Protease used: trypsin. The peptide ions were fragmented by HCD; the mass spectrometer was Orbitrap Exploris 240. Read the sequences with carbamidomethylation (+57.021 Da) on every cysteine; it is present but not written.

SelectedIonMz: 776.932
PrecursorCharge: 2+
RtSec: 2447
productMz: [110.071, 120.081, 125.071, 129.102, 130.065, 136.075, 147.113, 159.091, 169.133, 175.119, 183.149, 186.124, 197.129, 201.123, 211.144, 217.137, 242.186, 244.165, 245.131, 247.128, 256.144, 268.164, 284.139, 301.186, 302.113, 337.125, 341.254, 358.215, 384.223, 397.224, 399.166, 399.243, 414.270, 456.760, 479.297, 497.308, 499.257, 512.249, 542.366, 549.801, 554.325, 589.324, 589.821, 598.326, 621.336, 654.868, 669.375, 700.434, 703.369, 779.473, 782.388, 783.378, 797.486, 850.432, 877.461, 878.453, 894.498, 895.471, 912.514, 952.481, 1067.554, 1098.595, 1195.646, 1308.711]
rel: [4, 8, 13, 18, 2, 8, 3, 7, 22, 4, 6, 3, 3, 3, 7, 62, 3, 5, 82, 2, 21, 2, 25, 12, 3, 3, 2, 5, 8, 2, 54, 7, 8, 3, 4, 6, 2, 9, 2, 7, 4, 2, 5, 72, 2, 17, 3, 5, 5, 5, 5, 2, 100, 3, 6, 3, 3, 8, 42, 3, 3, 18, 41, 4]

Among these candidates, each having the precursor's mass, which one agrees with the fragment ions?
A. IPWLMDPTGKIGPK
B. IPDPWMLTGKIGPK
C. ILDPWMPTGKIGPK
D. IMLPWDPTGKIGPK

Option D, IMLPWDPTGKIGPK. Number of matched b and y ions: 12 for A, 7 for B, 8 for C and 17 for D.

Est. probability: 99%
Fragment annotation: y1-18 (129.102), y1 (147.113), Imm-W (159.091), LP-28 internal (183.149), GK internal (186.124), LP internal (211.144), a2 (217.137), KI internal (242.186), y2 (244.165), b2 (245.131), PW-28 internal (256.144), IGP internal (268.164), PW internal (284.139), y3 (301.186), WD internal (302.113), b3 (358.215), PTGK internal (384.223), LPW internal (397.224), PWD internal (399.166), y8(2+) (399.243), y4 (414.270), y9(2+) (456.760), PTGKI internal (497.308), LPWD internal (512.249), y5 (542.366), y10(2+) (549.801), PTGKIG internal (554.325), y11-18(2+) (589.324), y11(2+) (598.326), y12(2+) (654.868), y7 (700.434), y8-18 (779.473), y8 (797.486), y9-18 (894.498), y9 (912.514), y10 (1098.595), y11 (1195.646)